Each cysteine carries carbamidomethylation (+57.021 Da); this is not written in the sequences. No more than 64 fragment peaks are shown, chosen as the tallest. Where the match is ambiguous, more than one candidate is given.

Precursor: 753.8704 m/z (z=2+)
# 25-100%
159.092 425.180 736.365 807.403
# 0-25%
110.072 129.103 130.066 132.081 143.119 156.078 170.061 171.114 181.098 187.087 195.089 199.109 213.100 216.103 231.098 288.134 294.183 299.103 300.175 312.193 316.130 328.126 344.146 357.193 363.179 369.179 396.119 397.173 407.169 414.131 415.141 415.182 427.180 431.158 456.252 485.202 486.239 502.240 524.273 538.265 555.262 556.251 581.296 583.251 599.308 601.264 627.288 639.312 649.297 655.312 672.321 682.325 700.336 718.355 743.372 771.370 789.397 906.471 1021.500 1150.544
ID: GLWEDVAPTLPDGH
Chance of being right: 0.99
Calculated mass: 1505.7151 Da | Precursor mass error: +7.4 ppm | Explained intensity: 84% | Source protein: Guanidinoacetate N-methyltransferase (GAMT, Q14353) | Protein positions: 115-128 | Species: Homo sapiens | Measured neutral mass: 1505.726 Da
Peak assignments:
| m/z | ion |
|---|---|
| 156.078 | y1 +H |
| 213.100 | y2 +G |
| 328.126 | y3 +D |
| 425.180 | y4 +P |
| 538.265 | y5 +L |
| 639.312 | y6 +T |
| 736.365 | y7 +P |
| 807.403 | y8 +A |
| 906.471 | y9 +V |
| 1021.500 | y10 +D |
| 1150.544 | y11 +E |
| 171.114 | b2 +GL |
| 357.193 | b3 +W |
| 486.239 | b4 +E |
| 601.264 | b5 +D |
| 700.336 | b6 +V |
| 771.370 | b7 +A |
| 195.089 | y2-H2O |
| 407.169 | y4-H2O |
| 718.355 | y7-H2O |
| 789.397 | y8-H2O |
| 583.251 | b5-H2O |
| 682.325 | b6-H2O |
| 143.119 | a2 |
| 743.372 | a7 |
| 181.098 | int(PT-H2O) |
| 199.109 | int(PT) |
| 288.134 | int(WE-CO) |
| 294.183 | int(PTL-H2O) |
| 312.193 | int(PTL) |
| 316.130 | int(WE) |
| 344.146 | int(EDV) |
| 415.182 | int(EDVA) |
| 431.158 | int(WED) |
| 524.273 | int(PTLPD) |
| 581.296 | int(PTLPDG) |
| 110.072 | imm. H |
| 159.092 | imm. W |

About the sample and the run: The sample was taken from Homo sapiens. Fragmentation was done with HCD.